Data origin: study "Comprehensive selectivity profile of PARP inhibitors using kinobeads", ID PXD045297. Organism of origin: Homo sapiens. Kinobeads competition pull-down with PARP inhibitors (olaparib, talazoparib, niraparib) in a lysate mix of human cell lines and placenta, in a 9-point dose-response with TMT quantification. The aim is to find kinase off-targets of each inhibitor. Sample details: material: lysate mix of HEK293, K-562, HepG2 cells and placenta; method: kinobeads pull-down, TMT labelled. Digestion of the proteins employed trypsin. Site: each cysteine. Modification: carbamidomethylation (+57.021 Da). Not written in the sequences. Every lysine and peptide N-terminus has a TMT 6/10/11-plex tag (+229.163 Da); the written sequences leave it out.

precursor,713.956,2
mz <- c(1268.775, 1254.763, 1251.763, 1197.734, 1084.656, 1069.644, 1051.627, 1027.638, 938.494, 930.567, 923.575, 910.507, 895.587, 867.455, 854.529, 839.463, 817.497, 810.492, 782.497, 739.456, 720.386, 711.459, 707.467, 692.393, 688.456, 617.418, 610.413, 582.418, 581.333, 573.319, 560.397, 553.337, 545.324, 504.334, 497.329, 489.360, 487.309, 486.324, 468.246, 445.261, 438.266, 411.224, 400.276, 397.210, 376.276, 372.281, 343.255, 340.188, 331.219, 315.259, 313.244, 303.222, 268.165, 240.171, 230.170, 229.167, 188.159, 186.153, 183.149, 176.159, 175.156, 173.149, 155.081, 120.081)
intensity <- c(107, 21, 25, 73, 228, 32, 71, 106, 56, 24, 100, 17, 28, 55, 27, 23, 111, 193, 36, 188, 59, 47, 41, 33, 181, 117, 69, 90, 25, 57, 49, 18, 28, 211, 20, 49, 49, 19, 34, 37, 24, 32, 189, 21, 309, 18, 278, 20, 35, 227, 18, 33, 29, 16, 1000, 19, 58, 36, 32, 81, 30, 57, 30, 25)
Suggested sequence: LGPIEAIQK 99%
Modified residues: only the fixed ones
Formula: C60[13C]8H117N13[15N]2O17
Explained intensity: 75%
Cleavages seen: 8 of 8
Source protein: Mitogen-activated protein kinase kinase kinase 4 (MAP3K4, Q9Y6R4)
Position in protein: 1291-1299
Taxon: Homo sapiens
Measured neutral mass: 1425.897 Da
Order not fixed by the main ion series: none
Fragment assignments: int. GP 155.08 | tag ion 230.17 | int. GPI 268.17 | a1+ 315.26 | int. PIE 340.19 | b1+ 343.26 | a2+ 372.28 | y1+ 376.28 | int. GPIE 397.21 | b2+ 400.28 | int. PIEA 411.22 | y2-H2O+ 486.32 | y2-NH3+ 487.31 | b3+ 497.33 | y2+ 504.33 | a4+ 582.42 | b4+ 610.41 | y3+ 617.42 | y4+ 688.46 | a5+ 711.46 | b5+ 739.46 | a6+ 782.50 | b6+ 810.49 | y5+ 817.50 | a7+ 895.59 | b7+ 923.58 | y7+ 1027.64 | b8+ 1051.63 | y8+ 1084.66